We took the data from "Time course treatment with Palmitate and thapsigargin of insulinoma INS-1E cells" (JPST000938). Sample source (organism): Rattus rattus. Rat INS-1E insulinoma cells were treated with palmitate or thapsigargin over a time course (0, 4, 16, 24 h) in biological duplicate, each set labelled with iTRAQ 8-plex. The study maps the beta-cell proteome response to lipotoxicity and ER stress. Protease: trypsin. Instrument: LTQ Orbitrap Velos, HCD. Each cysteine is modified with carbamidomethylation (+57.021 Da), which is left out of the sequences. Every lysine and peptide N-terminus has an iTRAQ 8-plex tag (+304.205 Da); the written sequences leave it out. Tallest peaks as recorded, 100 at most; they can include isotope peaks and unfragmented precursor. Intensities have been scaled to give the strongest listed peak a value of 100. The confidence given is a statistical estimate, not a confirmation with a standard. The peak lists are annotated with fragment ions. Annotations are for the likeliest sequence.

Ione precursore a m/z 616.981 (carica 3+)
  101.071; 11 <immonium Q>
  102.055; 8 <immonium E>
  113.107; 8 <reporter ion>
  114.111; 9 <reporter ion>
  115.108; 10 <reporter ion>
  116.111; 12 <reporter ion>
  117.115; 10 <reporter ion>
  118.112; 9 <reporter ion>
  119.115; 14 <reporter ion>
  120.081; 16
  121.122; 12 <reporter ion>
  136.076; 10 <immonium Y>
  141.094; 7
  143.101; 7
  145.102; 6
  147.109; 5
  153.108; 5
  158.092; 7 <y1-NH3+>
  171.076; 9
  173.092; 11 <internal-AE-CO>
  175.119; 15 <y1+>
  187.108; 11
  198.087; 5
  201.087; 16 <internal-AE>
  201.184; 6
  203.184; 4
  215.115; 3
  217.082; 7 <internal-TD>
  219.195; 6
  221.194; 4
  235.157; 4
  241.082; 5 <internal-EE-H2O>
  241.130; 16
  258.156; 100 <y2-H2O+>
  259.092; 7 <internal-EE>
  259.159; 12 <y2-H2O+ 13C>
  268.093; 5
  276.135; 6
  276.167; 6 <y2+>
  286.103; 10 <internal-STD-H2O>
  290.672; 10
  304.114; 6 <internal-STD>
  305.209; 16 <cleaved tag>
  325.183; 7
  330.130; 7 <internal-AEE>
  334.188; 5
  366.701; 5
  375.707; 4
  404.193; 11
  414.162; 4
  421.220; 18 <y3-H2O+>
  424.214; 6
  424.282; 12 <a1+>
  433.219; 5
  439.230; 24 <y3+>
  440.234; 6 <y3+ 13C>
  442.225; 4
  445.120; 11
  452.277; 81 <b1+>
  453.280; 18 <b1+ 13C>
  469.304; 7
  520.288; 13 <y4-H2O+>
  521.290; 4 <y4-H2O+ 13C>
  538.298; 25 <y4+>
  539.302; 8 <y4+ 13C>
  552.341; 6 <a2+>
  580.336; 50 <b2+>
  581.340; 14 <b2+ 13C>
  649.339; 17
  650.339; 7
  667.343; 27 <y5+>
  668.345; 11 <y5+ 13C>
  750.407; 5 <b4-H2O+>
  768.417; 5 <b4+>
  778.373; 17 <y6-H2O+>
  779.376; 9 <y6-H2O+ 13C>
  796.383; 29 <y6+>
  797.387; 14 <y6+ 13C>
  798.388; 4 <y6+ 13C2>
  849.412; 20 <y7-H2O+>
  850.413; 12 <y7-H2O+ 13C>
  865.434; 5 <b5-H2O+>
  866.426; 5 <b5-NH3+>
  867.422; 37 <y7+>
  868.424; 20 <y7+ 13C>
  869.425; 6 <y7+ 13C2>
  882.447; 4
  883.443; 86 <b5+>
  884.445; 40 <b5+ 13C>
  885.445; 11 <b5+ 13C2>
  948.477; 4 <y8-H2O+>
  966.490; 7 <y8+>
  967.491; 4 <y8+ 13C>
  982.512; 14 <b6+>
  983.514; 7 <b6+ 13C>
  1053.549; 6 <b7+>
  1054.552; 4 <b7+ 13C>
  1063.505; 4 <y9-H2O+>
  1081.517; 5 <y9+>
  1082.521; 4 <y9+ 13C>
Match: FQSTDVAEEVYTR (confidence 0.99)
Calculated monoisotopic mass: 1847.9208 Da
Bond coverage: 11 of 12
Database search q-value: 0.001
Source protein: Guanine deaminase (Gda, Q9WTT6)
Location: 114-126